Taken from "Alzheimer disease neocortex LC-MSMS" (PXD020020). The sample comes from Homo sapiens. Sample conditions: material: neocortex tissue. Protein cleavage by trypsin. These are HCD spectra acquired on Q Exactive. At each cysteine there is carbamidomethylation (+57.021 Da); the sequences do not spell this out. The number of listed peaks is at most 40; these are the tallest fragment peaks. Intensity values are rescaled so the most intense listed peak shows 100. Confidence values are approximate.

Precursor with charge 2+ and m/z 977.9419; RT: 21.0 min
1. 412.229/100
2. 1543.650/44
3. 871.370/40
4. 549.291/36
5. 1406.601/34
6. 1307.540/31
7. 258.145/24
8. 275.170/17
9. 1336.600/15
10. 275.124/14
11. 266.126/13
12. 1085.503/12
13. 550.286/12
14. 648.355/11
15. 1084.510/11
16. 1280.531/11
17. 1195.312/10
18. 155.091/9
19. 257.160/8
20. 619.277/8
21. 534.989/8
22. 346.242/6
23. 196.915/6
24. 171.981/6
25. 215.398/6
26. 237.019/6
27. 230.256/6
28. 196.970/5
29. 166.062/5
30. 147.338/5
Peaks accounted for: 275.170 y2+ | 412.229 y3+ | 549.291 y4+ | 648.355 y5+ | 1084.510 y9+ | 1336.600 y11+ | 619.277 b5+ | 871.370 b7+ | 1307.540 b11+ | 1406.601 b12+ | 1543.650 b13+ | 257.160 y2-H2O+ | 258.145 y2-NH3+ | 275.124 internal HH
Top candidate: DAEFRHDSGYEVHHQK
ID confidence: probable
Could also be: -
Elemental formula: C84H119N27O28
Monoisotopic mass: 1953.8718 Da
Precursor error: -1.3 ppm
Intensity explained: 76%
From protein: Amyloid-beta precursor protein (APP, P05067)
Location: 672-687
Protein's organism: Homo sapiens
Observed mass: 1953.869 Da
Cleavage: one end was not made by the enzyme